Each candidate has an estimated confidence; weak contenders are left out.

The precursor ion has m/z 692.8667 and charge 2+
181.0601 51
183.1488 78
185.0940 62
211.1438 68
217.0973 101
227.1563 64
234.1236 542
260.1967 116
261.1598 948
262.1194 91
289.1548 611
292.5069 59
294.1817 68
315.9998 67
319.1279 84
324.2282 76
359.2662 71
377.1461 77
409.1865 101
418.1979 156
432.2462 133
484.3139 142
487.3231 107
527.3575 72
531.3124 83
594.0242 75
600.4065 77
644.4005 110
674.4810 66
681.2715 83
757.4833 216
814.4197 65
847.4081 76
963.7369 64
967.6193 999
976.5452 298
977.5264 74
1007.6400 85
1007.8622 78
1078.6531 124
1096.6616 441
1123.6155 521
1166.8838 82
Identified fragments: 234.1236 (a(2)), 260.1967 (y(2)), 262.1194 (b(2)), 359.2662 (y(3)), 377.1461 (int(FND)), 409.1865 (b(3)), 487.3231 (y(4)), 600.4065 (y(5)), 976.5452 (y(8)), 1123.6155 (y(9))
Putative peptide: NFFNDFLQVLK
Estimated confidence: 0.99
Chemical formula: C67H97N15O17; Share of listed intensity explained: 26%; Backbone bonds with an ion: 6 of 10; Protein: DNA topoisomerase 1 (TOP1, P04786); Position in protein: 205-215; Protein's organism: Saccharomyces cerevisiae; Measured neutral mass: 1383.719 Da

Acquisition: The sample was sourced from Saccharomyces cerevisiae. Conditions of this sample: material: affinity pull-down eluate. Enzyme: trypsin. Note that the instrument was Orbitrap Fusion Lumos. Fragment peaks have been charge-reduced to 1+ wherever their charge could be determined.